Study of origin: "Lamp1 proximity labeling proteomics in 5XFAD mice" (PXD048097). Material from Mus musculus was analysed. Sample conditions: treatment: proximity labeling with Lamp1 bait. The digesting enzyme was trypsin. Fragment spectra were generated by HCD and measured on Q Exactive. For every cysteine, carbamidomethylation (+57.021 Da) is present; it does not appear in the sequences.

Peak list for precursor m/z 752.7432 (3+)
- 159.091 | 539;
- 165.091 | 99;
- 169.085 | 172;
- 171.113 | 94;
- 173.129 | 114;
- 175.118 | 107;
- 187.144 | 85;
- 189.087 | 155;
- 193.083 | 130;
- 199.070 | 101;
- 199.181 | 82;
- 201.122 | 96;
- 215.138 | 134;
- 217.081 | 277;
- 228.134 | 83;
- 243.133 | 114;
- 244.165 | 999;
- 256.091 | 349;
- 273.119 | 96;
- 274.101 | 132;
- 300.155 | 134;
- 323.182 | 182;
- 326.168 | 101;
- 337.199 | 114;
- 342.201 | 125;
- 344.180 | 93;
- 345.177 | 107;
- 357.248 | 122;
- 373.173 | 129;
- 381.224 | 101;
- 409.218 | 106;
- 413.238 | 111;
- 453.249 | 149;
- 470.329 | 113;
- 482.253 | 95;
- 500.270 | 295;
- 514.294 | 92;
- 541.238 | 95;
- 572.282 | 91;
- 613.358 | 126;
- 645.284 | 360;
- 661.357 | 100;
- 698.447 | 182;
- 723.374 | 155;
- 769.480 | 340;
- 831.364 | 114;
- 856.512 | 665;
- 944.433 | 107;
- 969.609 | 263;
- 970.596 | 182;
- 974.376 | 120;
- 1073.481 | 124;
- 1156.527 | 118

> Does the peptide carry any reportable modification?
No, none.

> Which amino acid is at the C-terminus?
Lysine, symbol K.

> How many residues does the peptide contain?
Residue count: 21.

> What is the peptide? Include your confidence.
DTGVSNAWLETLLSAVELLPK - 99%

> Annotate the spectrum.
159.09 -> immonium W, 171.11 -> internal AV, 173.13 -> internal LS-CO, 187.14 -> internal TL-CO, 189.09 -> a(2), 199.07 -> b(2)-H2O, 201.12 -> internal LS, 215.14 -> internal TL, 217.08 -> b(2), 243.13 -> internal LE, 244.17 -> y(2), 256.09 -> b(3)-H2O, 273.12 -> internal SNA, 274.10 -> b(3), 300.16 -> internal AVE, 326.17 -> internal LET-H2O, 342.20 -> internal VEL, 344.18 -> internal LET, 345.18 -> a(4), 357.25 -> y(3), 373.17 -> b(4), 413.24 -> internal AVEL, 470.33 -> y(4), 645.28 -> b(7), 698.45 -> y(6), 769.48 -> y(7), 831.36 -> b(8), 856.51 -> y(8), 944.43 -> b(9), 969.61 -> y(9), 1073.48 -> b(10), 1156.53 -> b(11)-H2O